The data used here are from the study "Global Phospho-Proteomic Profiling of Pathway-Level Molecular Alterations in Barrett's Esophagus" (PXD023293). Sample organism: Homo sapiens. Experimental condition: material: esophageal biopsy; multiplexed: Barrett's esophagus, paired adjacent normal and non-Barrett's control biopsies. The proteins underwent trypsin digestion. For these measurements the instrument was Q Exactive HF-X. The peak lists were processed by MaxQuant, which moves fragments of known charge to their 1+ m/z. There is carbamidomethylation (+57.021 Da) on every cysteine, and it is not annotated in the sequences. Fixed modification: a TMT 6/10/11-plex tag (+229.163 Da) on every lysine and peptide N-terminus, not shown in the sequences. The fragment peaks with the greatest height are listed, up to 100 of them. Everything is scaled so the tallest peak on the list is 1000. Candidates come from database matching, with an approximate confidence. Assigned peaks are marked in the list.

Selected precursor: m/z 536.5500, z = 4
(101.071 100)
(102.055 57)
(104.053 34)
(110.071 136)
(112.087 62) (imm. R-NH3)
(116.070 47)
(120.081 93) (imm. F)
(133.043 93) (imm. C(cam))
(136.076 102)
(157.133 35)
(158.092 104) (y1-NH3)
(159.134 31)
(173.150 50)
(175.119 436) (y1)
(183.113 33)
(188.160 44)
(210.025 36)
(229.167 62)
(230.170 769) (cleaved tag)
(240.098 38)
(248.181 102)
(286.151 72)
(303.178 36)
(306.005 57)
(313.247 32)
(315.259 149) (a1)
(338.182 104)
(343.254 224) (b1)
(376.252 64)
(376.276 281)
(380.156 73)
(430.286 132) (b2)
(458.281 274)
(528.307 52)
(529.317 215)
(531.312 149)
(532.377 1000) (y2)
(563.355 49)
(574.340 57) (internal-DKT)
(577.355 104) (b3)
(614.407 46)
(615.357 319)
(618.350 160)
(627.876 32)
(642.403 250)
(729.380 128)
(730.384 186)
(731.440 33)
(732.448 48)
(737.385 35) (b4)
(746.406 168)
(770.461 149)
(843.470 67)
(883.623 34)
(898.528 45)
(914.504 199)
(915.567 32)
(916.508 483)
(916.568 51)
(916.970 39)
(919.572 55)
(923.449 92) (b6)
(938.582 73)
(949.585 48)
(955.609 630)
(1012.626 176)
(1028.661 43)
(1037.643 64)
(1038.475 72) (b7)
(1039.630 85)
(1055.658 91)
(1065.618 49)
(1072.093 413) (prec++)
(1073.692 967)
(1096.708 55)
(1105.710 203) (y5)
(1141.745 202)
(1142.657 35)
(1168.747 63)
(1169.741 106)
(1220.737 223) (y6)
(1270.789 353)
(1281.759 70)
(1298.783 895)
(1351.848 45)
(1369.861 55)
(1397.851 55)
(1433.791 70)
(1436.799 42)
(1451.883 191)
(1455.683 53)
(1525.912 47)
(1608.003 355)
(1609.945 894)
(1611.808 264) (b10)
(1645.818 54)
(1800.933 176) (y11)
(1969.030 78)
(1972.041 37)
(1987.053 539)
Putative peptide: ISFCADDKTDKR
Confidence: high
Could also be: n/a
Modifications: only the fixed ones; Precursor error: -0.1 ppm; Matched intensity: 29%; Backbone bonds with an ion: 8 of 11; Protein match: PTB domain-containing engulfment adapter protein 1 (GULP1, Q9UBP9); Protein positions: 98-109; Precursor neutral mass: 2142.171 Da; Residues the ladder does not order: A5-D6, K8-D10